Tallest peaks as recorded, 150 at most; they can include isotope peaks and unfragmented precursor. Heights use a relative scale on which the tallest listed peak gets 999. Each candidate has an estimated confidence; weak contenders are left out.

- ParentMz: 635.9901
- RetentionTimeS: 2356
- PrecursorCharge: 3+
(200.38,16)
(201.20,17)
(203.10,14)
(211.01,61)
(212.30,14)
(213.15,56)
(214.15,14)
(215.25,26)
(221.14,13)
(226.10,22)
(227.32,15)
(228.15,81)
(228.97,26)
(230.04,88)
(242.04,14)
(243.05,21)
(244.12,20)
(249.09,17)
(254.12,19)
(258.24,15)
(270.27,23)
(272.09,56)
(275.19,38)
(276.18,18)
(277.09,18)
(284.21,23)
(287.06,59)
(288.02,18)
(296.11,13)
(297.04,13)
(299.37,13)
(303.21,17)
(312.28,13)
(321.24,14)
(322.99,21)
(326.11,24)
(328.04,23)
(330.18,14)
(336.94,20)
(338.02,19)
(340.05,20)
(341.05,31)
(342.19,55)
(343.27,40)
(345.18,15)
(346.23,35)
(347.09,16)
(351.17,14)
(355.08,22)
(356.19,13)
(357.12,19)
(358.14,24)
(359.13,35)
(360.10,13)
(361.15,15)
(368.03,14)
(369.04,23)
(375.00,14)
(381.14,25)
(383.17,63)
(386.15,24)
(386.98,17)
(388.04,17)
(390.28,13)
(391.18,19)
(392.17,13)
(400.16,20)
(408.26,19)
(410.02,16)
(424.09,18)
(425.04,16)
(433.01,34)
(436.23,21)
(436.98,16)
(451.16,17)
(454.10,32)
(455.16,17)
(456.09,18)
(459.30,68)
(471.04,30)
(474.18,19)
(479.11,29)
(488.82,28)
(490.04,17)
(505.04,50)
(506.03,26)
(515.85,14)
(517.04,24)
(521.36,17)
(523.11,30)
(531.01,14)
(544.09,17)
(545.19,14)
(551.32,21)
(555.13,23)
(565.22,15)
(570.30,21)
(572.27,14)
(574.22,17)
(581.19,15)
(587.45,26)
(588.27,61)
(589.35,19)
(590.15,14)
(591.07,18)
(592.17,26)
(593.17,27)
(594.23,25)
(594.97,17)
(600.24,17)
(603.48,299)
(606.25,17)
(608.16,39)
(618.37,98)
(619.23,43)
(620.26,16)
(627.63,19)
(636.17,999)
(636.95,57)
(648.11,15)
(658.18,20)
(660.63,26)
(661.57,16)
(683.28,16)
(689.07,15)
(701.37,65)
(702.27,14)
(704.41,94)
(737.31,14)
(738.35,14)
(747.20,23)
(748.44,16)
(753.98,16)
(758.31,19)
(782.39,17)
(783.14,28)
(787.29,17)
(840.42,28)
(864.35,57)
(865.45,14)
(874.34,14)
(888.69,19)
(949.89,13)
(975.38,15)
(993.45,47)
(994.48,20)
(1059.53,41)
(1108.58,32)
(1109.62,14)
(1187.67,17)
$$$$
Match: LNDGVSDPDEYLEIAKK 0.99
Modified residues: none
Measured neutral mass: 1904.948 Da
Ion assignments: 211.01: b2-NH3, 228.15: b2, 275.19: y2, 346.23: y3, 383.17: b4-NH3, 400.16: b4, 433.01: y7++, 459.30: y4, 588.27: y5, 589.35: y5 M+1, 603.48: y10++ or b11++, 704.41: y12++, 864.35: y7, 865.45: y7 M+1, 993.45: y8, 994.48: y8 M+1, 1108.58: y9, 1109.62: y9 M+1

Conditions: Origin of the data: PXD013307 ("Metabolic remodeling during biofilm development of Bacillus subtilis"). The sample derives from Bacillus subtilis subsp. subtilis NCIB 3610 = ATCC 6051 = DSM 10. Conditions of this sample: strain: NCIB 3610; material: pellicle biofilm cells; time: 32 h. The digest was prepared with trypsin. The fragmentation method was HCD. MS2 resolution: low (0.5 m/z tolerance).